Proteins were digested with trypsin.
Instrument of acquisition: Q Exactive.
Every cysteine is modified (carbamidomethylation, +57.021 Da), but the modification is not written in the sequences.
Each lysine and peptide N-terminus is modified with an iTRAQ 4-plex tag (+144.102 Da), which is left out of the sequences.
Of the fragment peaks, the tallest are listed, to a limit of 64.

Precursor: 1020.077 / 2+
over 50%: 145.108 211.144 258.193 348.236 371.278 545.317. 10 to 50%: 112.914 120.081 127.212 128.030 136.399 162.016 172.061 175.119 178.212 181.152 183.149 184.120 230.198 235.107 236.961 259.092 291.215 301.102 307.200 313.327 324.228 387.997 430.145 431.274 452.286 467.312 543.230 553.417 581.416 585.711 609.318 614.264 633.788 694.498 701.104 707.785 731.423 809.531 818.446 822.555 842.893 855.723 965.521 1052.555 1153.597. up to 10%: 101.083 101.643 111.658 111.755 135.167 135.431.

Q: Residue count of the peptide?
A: Length: 16 residues.

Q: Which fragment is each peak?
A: 120.081 (immonium F) | 145.108 (tag ion) | 230.198 (a1) | 258.193 (b1) | 291.215 (y1) | 324.228 (internal LPL) | 348.236 (y2) | 371.278 (b2) | 431.274 (y3-64) | 452.286 (internal PLLQ) | 545.317 (y4-64) | 553.417 (a4) | 581.416 (b4) | 609.318 (y4) | 694.498 (b5) | 818.446 (y7-64) | 822.555 (b6) | 965.521 (y8-64) | 1052.555 (y9-64) | 1153.597 (y10-64)

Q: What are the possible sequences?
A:
1. LLPLLQTSFSSVNM(+15.99)GK 99%

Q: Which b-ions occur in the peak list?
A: b1, b2, b4, b5 and b6.